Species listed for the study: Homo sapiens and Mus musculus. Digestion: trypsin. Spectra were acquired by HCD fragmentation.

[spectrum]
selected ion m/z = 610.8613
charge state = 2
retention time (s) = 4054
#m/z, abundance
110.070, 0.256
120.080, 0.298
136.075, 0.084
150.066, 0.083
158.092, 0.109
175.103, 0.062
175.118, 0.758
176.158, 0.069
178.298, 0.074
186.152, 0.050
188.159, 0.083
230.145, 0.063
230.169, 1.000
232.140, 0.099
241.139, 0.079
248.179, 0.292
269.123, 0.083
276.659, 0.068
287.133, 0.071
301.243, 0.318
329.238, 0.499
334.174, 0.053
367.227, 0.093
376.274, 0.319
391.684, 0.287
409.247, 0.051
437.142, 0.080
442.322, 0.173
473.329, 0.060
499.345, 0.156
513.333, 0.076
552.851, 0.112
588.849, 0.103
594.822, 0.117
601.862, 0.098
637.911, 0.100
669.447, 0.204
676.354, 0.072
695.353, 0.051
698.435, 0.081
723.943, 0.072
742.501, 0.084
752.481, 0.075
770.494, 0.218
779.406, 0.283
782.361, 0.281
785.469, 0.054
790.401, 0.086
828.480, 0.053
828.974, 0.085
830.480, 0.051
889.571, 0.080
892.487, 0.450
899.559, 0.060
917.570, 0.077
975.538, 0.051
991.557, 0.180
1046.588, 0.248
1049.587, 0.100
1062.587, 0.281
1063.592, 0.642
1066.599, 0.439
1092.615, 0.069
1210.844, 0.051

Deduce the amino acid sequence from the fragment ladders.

A precursor at m/z 610.8613 with charge 2+ means a neutral mass of 1219.708 Da.

y ions read from the C-terminal end; the starting point is water plus a proton (19.018):
y1 175.118: +156.100 = R
y? 779.406: +604.288 = a gap (residues unknown)
y? 892.487: +113.081 = L/I
Last y -> MH+ (whole peptide): 328.23 = V with the terminal +229.16

b ions: N-terminus first, starting mass one proton (1.007):
b1 329.238: +328.231 = V with the terminal +229.16
b2 442.322: +113.084 = L/I
b3 499.345: +57.023 = G
b5 669.447: +170.102 = a gap that fits A + V, or G + L/I (order open)
b6 770.494: +101.047 = T
b7 917.570: +147.076 = F
From the final b ion to the full peptide (MH+, water subtracted): 285.13 = a gap that fits E + R, or V + W (order open)

Given the precursor mass, the b ion at 917.570 and the y ion at 175.118 break bonds that are 129.03 apart: E

Together the steps give (tmt)-VLG{170.102}TFER, with each open stretch written as its mass. I and L are not distinguished.

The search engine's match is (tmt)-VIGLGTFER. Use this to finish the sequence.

LG weighs 170.106, for the gap of 170.102.
The whole peptide comes to 1219.713 Da, against 1219.708 measured.

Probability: 99%
Peaks accounted for: 175.118: y1, 779.406: y7, 892.487: y8, 329.238: b1, 442.322: b2, 499.345: b3, 669.447: b5, 770.494: b6, 917.570: b7, 1046.588: b8, 158.092: y1-17, 287.133: y2-17, 752.481: b6-18, 899.559: b7-18, 301.243: a1, 742.501: a6, 889.571: a7, 601.862: precursor-18(2+), 120.080: immonium F, 230.169: intact tag